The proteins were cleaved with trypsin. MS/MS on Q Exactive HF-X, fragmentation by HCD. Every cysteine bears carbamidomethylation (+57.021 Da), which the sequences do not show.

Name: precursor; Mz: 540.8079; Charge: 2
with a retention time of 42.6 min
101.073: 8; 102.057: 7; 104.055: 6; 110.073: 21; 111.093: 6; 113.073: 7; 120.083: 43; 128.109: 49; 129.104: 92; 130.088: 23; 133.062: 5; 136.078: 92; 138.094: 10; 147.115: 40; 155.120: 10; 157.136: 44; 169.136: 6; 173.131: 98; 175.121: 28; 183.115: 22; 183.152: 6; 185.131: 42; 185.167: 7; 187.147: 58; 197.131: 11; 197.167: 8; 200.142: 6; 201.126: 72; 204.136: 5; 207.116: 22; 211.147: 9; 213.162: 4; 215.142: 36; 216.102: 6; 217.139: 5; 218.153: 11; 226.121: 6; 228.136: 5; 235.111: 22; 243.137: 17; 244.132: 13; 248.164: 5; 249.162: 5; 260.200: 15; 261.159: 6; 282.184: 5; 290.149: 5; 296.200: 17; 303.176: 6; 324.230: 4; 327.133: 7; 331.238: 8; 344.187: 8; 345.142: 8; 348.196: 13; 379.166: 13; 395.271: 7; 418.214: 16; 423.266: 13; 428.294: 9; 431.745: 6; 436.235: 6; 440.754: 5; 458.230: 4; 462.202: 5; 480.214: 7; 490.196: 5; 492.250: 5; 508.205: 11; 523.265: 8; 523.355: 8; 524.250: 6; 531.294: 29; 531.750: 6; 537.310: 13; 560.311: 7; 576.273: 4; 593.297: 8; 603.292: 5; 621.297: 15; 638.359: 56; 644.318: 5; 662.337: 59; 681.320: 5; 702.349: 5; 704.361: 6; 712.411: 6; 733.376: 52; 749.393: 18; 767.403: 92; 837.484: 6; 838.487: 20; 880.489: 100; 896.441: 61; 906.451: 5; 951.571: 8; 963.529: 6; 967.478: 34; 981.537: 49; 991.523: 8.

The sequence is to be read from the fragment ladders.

At charge 2+, a precursor m/z of 540.8079 gives a neutral mass of 1079.601 Da.

From a start of water plus a proton (19.018), the y ions read from the C-terminal end:
y1 147.115: +128.097 = K
y2 260.200: +113.085 = L/I
y3 423.266: +163.066 = Y
y4 537.310: +114.044 = N
y5 638.359: +101.049 = T
y6 767.403: +129.044 = E
y7 880.489: +113.086 = L/I
y8 981.537: +101.048 = T
Whole peptide (MH+) minus the last y ion: 99.07 = V

Peptide: VTIETNYLK | calculated mass: 1079.586 Da. Telling L from I takes more than these masses.

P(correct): 0.99
Fragment matches: 880.489 is y7, 173.131 is a2, 767.403 is y6, 136.078 is imm Y, 129.104 is y1-H2O, 201.126 is b2, 638.359 is y5, 981.537 is y8, 147.115 is y1, 130.088 is y1-NH3, 183.115 is b2-H2O, 749.393 is y6-H2O, 296.200 is b3-H2O, 260.200 is y2, 379.166 is int(TNY), 423.266 is y3, 537.310 is y4, 345.142 is int(ETN), 344.187 is int(TIE), 102.057 is imm E, 327.133 is int(ETN-H2O), 431.745 is y7-H2O²⁺, 963.529 is y8-H2O, 492.250 is int(TNYL), 458.230 is int(IETN)
Probably mixed in: IAYAMLQDR, charge 2, m/z 540.79; its peaks: 175.121 is y1, 185.131 is b2, 290.149 is y2, 348.196 is b3, 531.294 is y4, 662.337 is y5, 733.376 is y6, 896.441 is y7, 906.451 is b8, 967.478 is y8